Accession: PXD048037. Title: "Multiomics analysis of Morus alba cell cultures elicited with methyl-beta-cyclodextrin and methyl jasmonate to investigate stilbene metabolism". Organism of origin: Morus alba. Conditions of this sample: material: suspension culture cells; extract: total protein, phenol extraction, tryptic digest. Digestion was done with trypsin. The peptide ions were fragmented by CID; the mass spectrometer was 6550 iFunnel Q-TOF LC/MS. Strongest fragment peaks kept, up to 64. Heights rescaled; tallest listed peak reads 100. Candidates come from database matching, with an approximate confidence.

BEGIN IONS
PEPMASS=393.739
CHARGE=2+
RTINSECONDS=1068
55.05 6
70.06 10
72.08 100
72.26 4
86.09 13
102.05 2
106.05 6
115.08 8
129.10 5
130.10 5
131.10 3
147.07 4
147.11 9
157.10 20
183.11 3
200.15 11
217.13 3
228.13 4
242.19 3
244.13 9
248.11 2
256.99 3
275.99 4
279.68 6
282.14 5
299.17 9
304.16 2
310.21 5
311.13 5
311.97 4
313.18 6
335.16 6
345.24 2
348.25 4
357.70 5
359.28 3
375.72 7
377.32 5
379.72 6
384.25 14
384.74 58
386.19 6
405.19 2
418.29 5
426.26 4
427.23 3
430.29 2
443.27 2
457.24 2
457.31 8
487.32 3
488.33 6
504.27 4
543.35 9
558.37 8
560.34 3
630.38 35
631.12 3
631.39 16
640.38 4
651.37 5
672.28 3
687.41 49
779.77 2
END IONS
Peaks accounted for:
  147.11 y1 +K
  543.35 y5
  630.38 y6 +S
  687.41 y7 +G
  157.10 b2 +VG
  244.13 b3 +S
  640.38 b7
  242.19 y2-H2O
  129.10 a2
  384.74 p-H2O++
  310.21 int(PVI)
  70.06 imm. P
  72.08 imm. V
  86.09 imm. L/I
Candidate sequences:
#1 VGSSPVIK [85%]
Chemical formula: C35H63N9O11
Calculated monoisotopic mass: 785.4647 Da
Matched intensity: 57%
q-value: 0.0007
Order not fixed by the main ion series: S4-I7